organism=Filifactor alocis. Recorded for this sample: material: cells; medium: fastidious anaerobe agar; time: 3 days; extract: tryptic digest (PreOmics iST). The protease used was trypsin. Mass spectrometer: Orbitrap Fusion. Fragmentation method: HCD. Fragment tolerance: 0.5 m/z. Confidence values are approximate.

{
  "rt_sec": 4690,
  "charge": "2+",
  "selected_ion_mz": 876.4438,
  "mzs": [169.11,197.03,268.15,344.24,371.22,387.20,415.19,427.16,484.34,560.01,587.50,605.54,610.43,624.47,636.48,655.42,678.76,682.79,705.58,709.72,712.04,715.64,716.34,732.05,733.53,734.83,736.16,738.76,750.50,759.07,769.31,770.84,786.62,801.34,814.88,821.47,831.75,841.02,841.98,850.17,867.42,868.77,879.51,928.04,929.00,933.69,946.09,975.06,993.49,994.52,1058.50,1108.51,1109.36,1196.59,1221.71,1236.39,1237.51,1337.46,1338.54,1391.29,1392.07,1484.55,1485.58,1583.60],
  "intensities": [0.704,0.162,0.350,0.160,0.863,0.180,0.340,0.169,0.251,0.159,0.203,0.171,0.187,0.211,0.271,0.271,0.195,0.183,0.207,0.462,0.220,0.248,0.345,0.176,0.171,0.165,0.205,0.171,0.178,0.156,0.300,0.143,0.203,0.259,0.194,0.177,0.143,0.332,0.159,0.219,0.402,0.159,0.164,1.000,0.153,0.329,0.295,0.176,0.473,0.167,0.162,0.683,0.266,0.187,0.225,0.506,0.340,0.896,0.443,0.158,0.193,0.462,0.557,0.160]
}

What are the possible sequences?
APVFTQDNYTMLPVR
Probability correct: 99%
Other possibilities: none

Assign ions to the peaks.
y11 (1337.46); y3 (371.22); b2 (169.11); y9 (1108.51); y10 (1236.39); y8 (993.49); y12 (1484.55); y11 M+1 (1338.54); prec-H2O^2+ (867.42); b3 (268.15); y6 (716.34); b4 (415.19); y10 M+1 (1237.51); y14^2+ (841.02); y9 M+1 (1109.36); y4 (484.34); a4 (387.20); y8 M+1 (994.52); y7 (879.51)

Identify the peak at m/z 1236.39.
m/z 1236.39: y10, the last 10 residues (QDNYTMLPVR), charge 1+.

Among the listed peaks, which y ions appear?
y3, y4, y6, y7, y8, y9, y10, y11, y12 and y14.

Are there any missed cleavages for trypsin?
No missed cleavages.

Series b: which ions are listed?
b2, b3 and b4.